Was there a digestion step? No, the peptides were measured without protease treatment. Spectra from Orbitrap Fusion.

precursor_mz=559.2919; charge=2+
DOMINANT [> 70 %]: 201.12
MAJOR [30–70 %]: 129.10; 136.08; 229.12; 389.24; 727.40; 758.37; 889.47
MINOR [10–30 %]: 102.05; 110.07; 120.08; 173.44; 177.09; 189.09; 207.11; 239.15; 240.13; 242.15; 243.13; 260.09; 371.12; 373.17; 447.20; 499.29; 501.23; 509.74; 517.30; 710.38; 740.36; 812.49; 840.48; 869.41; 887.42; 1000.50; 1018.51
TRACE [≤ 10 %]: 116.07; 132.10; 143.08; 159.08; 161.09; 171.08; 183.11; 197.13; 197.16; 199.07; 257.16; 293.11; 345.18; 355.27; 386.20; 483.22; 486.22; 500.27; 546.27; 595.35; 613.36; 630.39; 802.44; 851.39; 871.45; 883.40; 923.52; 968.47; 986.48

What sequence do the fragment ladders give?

The precursor has m/z 559.2919 and charge 2+, which gives a neutral mass of 1116.569 Da.

y fragments, read from the C-terminus, starting with one water and one proton (19.018):
y1 132.10: +113.08 = L/I
y3 389.24: +257.14 = perhaps E + K, or R + T (order unknown)
y4 517.30: +128.06 = Q
y5 630.39: +113.09 = L/I
y7 802.44: +172.05 = perhaps D + G (order unknown)
y8 889.47: +87.03 = S
y9 1018.51: +129.04 = E
The whole peptide (MH+) lies 99.07 above the last y ion, matching V

b ladder (N-terminus first), start = proton (1.007):
b2 229.12: +228.11 = perhaps D + L/I, or E + V, or M + P (order unknown)
b4 373.17: +144.05 = perhaps G + S (order unknown)
b(n) 986.48: +613.31 = a gap that this step does not resolve
What is left from the last b ion to MH+ less water: 113.09 = L/I

Joining the ladders at b 373.17 and y 802.44: 57.03 = G
Joining the ladders at b 373.17 and y 630.39: 115.02 = D

What the steps support is VESGDLQ{257.14}L; they leave the rest open. L = Leu or Ile.

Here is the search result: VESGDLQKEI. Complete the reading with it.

257.14 Da is KE, whose residues add up to 257.138.
Total: 1116.566 Da calculated, 1116.569 Da from the precursor.

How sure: high, 99%
Annotated peaks:
- y1, 132.10
- y3, 389.24
- y4, 517.30
- y5, 630.39
- y7, 802.44
- y8, 889.47
- y9, 1018.51
- b2, 229.12
- b4, 373.17
- b9, 986.48
- y2-H2O, 243.13
- y4-H2O, 499.29
- y4-NH3, 500.27
- y5-NH3, 613.36
- y6-H2O, 727.40
- y8-H2O, 871.45
- y9-H2O, 1000.50
- b9-H2O, 968.47
- a2, 201.12
- a4, 345.18
- int SGD, 260.09
- int QKE, 386.20
- immonium E, 102.05